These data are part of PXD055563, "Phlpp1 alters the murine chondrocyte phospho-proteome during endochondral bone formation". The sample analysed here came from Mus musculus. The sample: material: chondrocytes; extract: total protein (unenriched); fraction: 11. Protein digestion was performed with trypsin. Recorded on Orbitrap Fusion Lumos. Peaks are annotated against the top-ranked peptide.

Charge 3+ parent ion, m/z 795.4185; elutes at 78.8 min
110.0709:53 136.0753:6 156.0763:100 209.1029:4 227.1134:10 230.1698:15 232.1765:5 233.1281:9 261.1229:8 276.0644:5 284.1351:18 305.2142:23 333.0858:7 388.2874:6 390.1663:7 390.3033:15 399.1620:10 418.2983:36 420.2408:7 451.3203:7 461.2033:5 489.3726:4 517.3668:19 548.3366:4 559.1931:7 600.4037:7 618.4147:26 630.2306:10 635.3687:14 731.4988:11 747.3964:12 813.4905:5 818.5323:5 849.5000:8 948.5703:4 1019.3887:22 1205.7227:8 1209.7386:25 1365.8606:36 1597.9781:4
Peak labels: 156.0763 [y1], 110.0709 [imm H], 1365.8606 [b7], 418.2983 [b1], 618.4147 [b3], 305.2142 [intact tag], 1019.3887 [y9], 517.3668 [b2], 284.1351 [y3], 390.3033 [a1], 635.3687 [int SK(+304.21)D], 731.4988 [b4], 630.2306 [y6], 399.1620 [y4], 227.1134 [y2], 233.1281 [int PY-CO], 261.1229 [int PY], 390.1663 [int PYE], 333.0858 [int C(+57.02)DG], 600.4037 [b3-H2O], 559.1931 [y5], 136.0753 [imm Y], 461.2033 [int PYEA], 818.5323 [b5], 276.0644 [int C(+57.02)D], 813.4905 [b9^2], 548.3366 [int K(+304.21)D], 489.3726 [a2], 209.1029 [y2-H2O]
Peptide call: (+304.21)-LVTISK(+304.21)DPYEAC(+57.02)DGAH
Assignment confidence: very high, 99%
Competing matches: nothing close
PTMs: a TMTpro tag on the N-terminus, a TMTpro tag on K6 and carbamidomethylation on C12 | Calculated monoisotopic mass: 2383.2339 Da | Precursor mass error: -0.1 ppm | Matched intensity: 83% | Bonds covered: 13 of 15 | Protein: UDP-glucose 6-dehydrogenase (Ugdh, O70475) | Residues: 394-409 | Observed mass: 2383.234 Da